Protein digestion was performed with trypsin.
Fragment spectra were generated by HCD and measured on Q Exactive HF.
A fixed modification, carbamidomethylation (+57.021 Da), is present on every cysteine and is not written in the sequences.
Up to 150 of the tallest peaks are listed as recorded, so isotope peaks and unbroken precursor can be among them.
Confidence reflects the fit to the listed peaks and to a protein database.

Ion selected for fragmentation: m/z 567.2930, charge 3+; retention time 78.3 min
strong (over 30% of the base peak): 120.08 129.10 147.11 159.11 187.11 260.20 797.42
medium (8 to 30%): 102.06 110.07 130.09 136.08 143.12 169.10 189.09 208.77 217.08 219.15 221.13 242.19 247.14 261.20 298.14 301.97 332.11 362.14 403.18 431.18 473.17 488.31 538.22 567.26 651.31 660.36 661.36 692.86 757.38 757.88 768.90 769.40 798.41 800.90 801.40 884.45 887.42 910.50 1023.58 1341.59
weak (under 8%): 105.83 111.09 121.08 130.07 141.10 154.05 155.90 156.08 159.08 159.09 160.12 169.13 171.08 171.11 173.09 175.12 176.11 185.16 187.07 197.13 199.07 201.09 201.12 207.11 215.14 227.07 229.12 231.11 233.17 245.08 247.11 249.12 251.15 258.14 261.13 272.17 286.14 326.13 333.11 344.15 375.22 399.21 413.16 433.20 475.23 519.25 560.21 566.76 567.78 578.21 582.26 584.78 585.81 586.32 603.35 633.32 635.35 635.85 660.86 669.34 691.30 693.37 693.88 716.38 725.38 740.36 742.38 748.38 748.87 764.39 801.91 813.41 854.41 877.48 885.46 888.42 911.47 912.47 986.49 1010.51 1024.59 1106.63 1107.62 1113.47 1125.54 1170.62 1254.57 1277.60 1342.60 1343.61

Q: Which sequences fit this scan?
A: VSEDVM(+15.99)LLHGDLDLK
ID confidence: near certain, 99%

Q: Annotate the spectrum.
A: imm E at 102.06 | imm H at 110.07 | y1-H2O at 129.10 | y1-NH3 at 130.09 | y1 at 147.11 | a2 at 159.11 | a2 isotope at 160.12 | b2-H2O at 169.10 | b2 at 187.11 | int. SE-CO at 189.09 | int. SE-H2O at 199.07 | int. DL-CO at 201.12 | int. SE at 217.08 | int. DL at 229.12 | y2-H2O at 242.19 | int. ED at 245.08 | int. VM(+15.99) at 247.11 | int. LH at 251.15 | y2 at 260.20 | int. M(+15.99)L at 261.13 | y2 isotope at 261.20 | int. GDL at 286.14 | b3-H2O at 298.14 | int. EDV-H2O at 326.13 | int. SED at 332.11 | int. SED isotope at 333.11 | int. EDV at 344.15 | int. DVM(+15.99) at 362.14 | y3 at 375.22 | y7++ at 399.21 | a4 at 403.18 | b4-H2O at 413.16 | b4 at 431.18 | y4 at 488.31 | y10++ at 585.81 | y11-CH4SO++ at 603.35 | y11++ at 635.35 | y11++ isotope at 635.85 | y6 at 660.36 | y12-CH4SO++ at 660.86 | y6 isotope at 661.36 | y12++ at 692.86 | y12++ isotope at 693.37 | y13-CH4SO++ at 725.38 | y13-H2O++ at 748.38 | y13-NH3++ at 748.87 | y13++ at 757.38 | y13++ isotope at 757.88 | y14-CH4SO++ at 768.90 | y14-CH4SO++ isotope at 769.40 | y7 at 797.42 | y7 isotope at 798.41 | y14++ at 800.90 | y8 at 910.50 | y9 at 1023.58 | y9 isotope at 1024.59 | y10 at 1170.62

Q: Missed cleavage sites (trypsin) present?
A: Missed cleavages: none.

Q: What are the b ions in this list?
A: b2 and b4.

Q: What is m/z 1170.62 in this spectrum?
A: That's y10 at m/z 1170.62, in other words the last 10 residues (MLLHGDLDLK), charge 1+.